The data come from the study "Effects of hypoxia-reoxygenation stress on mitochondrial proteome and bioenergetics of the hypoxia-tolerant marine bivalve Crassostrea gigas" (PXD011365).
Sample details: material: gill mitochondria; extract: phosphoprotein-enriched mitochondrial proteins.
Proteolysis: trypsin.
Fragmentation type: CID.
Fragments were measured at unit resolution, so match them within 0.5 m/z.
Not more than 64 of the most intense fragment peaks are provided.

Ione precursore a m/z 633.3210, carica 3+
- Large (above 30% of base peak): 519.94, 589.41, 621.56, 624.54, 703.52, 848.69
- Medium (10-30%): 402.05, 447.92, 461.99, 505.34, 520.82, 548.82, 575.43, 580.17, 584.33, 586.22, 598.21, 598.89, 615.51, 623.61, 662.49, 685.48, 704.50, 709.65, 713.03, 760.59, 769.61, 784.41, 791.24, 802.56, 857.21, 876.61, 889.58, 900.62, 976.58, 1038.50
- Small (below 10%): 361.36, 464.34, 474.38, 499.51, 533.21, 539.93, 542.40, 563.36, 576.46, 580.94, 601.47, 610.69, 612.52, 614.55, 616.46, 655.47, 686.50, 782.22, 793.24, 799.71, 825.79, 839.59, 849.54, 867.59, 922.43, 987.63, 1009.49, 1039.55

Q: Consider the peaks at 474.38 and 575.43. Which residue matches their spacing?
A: A gap of 101.05 fits threonine (T), residue mass 101.05.

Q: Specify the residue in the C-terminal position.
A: K, that is, lysine.

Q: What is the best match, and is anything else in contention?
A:
#1 SDDYGRDLSSVQTLLTK, very strong, 99%

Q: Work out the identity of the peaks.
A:
361.36 y3
461.99 b8²⁺
474.38 y4
505.34 b9²⁺
539.93 b10-H2O²⁺
548.82 b10²⁺
575.43 y5
576.46 y5 13C
589.41 b11-H2O²⁺
598.21 b11²⁺
662.49 b12²⁺
685.48 y6-H2O
703.52 y6
704.50 y6 13C
709.65 y13²⁺
713.03 b13²⁺
760.59 b14-H2O²⁺
769.61 b14²⁺
791.24 y14²⁺ or b7-H2O
802.56 y7
848.69 y15²⁺
867.59 b16-H2O²⁺
876.61 b16²⁺
889.58 y8
922.43 b8
976.58 y9
1009.49 b9

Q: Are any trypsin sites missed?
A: 1 found, after R6.

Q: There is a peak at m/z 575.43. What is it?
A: The peak at m/z 575.43 is the ion y5, which here means the last 5 residues (TLLTK), charge 1+.

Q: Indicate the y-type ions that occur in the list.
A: y3, y4, y5, y6, y7, y8, y9, y13 and y15.

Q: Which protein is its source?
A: Spectrin alpha chain (CGI_10025721, K1R401), residues 2010 to 2026; number of other genes with the same peptide: 3.